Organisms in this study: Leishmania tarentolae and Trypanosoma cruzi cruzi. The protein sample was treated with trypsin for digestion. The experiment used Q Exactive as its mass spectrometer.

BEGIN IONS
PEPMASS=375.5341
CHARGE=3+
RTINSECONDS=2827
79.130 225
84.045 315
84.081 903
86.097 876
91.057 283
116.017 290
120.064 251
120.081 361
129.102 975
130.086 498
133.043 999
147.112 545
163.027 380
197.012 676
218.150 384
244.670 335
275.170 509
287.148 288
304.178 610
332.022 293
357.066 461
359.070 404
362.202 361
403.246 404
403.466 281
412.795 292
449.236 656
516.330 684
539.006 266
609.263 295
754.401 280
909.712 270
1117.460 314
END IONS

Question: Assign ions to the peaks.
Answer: 147.112 (y1), 218.150 (y2), 275.170 (y3), 362.202 (y4), 449.236 (y5), 609.263 (y6), 304.178 (b2), 403.246 (b3), 516.330 (b4), 129.102 (y1-H2O), 130.086 (y1-NH3), 287.148 (b2-NH3), 84.081 (imm(K-NH3)), 86.097 (imm(L/I)), 120.081 (imm(F)), 133.043 (imm(C(cam)))

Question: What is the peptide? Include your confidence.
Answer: FRVLC[Carbamidomethyl]SSGAK (99%)

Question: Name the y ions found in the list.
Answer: y1, y2, y3, y4, y5 and y6.

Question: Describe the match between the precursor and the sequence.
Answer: -0.3 ppm, based on a calculated m/z of 375.5342.